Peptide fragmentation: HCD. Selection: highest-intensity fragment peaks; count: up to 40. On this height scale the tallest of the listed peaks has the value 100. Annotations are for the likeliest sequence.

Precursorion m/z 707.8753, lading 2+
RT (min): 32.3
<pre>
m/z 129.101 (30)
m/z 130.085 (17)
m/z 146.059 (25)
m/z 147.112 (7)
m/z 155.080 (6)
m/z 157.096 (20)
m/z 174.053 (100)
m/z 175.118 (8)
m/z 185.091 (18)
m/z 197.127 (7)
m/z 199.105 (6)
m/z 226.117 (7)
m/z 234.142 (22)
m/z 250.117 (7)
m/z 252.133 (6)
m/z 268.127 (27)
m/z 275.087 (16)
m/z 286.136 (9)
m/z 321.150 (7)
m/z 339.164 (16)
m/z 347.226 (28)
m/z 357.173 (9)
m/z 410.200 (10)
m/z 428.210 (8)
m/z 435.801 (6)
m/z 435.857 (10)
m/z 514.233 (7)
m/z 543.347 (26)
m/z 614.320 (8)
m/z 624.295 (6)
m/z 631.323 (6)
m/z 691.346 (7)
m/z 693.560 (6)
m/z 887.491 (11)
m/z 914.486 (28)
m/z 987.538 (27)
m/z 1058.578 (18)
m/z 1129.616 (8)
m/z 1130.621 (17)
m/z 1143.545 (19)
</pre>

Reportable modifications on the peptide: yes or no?
No.

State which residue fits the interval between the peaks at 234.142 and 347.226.
The observed gap, 113.084, agrees with the residue mass of leucine or isoleucine (L/I), 113.084.

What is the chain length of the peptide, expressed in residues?
Number of residues: 14.

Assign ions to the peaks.
129.101 -> y1-18; 130.085 -> y1-17; 147.112 -> y1; 157.096 -> a2; 185.091 -> b2; 197.127 -> int PV; 199.105 -> int PT; 234.142 -> y2; 268.127 -> b3-18; 286.136 -> b3; 339.164 -> b4-18; 347.226 -> y3; 357.173 -> b4; 410.200 -> b5-18; 428.210 -> b5; 543.347 -> y5; 987.538 -> y9; 1058.578 -> y10; 1129.616 -> y11

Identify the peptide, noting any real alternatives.
#1 SPTAATTQNPVLSK	99%